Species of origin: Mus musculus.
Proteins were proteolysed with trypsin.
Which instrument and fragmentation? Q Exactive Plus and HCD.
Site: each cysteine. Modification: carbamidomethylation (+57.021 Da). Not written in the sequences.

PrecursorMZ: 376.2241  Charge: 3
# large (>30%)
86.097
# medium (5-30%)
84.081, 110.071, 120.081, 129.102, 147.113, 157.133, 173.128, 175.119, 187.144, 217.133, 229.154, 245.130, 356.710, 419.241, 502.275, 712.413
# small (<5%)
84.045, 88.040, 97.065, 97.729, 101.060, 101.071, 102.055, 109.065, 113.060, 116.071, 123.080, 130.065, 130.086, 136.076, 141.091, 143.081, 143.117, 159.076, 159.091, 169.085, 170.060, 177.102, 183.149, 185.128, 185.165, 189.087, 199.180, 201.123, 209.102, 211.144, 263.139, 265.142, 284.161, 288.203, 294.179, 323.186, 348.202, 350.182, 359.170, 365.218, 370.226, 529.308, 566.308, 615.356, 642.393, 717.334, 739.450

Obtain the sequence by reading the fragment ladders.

For precursor m/z 376.2241 and charge 3+: neutral mass 1125.650 Da.

y ladder, read from the C-terminal end, beginning with water plus a proton (19.018):
y1 147.113: +128.095 = K
y2 294.179: +147.066 = F
y3 365.218: +71.039 = A
y4 502.275: +137.057 = H
y5 615.356: +113.081 = L/I
y6 712.413: +97.057 = P
Between the last y ion and the whole peptide (MH+): 414.24 = an unassigned stretch

These steps get as far as {414.24}PLHAFK, leaving the gaps open. Leu and Ile weigh the same, so both are written L.

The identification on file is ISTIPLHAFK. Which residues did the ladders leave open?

- ISTI: calculated 414.248, observed 414.24
The whole peptide comes to 1125.655 Da, against 1125.650 measured.

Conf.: 0.99
What each peak is: K-NH3 immonium = 84.081, L/I immonium = 86.097, H immonium = 110.071, F immonium = 120.081, y1-H2O = 129.102, y1-NH3 = 130.086, y1 = 147.113, a2 = 173.128, IP-CO internal = 183.149, ST internal = 189.087, b2 = 201.123, HA internal = 209.102, IP internal = 211.144, b3-H2O = 284.161, y2 = 294.179, PLH internal = 348.202, y6^2 = 356.710, y3 = 365.218, PLHA internal = 419.241, y4 = 502.275, PLHAF internal = 566.308, y5 = 615.356, y6 = 712.413